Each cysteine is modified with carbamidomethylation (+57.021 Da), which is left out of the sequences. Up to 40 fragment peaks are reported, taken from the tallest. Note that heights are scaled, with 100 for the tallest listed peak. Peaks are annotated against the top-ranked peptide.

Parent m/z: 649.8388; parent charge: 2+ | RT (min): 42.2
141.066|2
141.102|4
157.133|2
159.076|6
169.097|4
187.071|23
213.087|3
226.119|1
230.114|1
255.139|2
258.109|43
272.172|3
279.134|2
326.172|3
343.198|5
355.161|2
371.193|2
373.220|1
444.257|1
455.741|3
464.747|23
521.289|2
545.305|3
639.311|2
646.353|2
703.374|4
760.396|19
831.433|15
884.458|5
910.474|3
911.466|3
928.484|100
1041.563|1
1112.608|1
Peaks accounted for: 272.172 [y2], 373.220 [y3], 444.257 [y4], 545.305 [y5], 646.353 [y6], 703.374 [y7], 760.396 [y8], 831.433 [y9], 928.484 [y10], 464.747 [y10++], 1041.563 [y11], 521.289 [y11++], 1112.608 [y12], 187.071 [b2], 258.109 [b3], 371.193 [b4], 910.474 [y10-H2O], 911.466 [y10-NH3], 455.741 [y10-H2O++], 159.076 [a2], 230.114 [a3], 343.198 [a4], 141.102 [internal PA-CO], 169.097 [internal PA], 226.119 [internal PAG]
First choice: GEALPAGGTTATPR (99%)
Molecular formula: C54H91N17O20
Precursor error: +0.3 ppm
Backbone bonds with an ion: 11 of 13
From protein: PspA protein (pspA, P9WHP5)
Position in protein: 240-253
Organism: Mycobacterium tuberculosis
Neutral mass: 1297.663 Da

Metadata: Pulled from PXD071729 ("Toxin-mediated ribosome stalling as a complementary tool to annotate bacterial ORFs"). Source organism: Mycobacterium tuberculosis H37Rv. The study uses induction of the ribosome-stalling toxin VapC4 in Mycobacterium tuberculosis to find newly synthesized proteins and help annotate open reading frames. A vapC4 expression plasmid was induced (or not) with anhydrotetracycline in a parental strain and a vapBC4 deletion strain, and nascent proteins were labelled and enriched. Digestion enzyme: trypsin. Source instrument: Orbitrap Eclipse.